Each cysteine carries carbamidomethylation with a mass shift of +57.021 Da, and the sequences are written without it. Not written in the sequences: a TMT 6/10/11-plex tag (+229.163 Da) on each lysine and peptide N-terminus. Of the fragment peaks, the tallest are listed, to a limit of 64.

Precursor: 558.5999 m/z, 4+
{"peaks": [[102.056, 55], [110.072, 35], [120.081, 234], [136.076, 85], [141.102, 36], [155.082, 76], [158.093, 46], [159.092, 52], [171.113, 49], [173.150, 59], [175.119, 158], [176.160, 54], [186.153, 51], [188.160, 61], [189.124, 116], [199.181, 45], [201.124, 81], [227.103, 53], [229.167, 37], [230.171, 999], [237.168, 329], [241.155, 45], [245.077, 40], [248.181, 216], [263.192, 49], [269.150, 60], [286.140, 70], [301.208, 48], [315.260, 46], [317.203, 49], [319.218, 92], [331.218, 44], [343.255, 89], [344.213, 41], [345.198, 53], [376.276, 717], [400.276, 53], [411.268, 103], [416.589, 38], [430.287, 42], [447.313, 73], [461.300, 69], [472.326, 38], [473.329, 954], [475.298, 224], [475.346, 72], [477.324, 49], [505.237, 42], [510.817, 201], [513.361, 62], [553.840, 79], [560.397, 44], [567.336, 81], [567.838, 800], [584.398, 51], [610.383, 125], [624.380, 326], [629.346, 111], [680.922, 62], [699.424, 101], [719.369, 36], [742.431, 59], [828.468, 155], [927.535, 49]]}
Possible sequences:
1) KYAQANLLLGDIPK, confident, 99%
Formula: C95[13C]12H178N21[15N]3O26 | Calculated monoisotopic mass: 2230.3658 Da | Precursor mass error: +2.1 ppm | Matched intensity: 58% | Cleavages seen: 8 of 13
Peak identities: immonium Y (136.076), int LG (171.113), whole tag (230.171), y2++ (237.168), int LGD (286.140), y1 (376.276), b3++ (411.268), y2 (473.329), b4++ (475.298), b5++ (510.817), b6++ (567.838), b7++ (624.380), b8++ (680.922)

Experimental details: The analysed material came from Emiliania huxleyi. Proteolysis was carried out with trypsin. Fragment spectra were generated by HCD and measured on Q Exactive HF.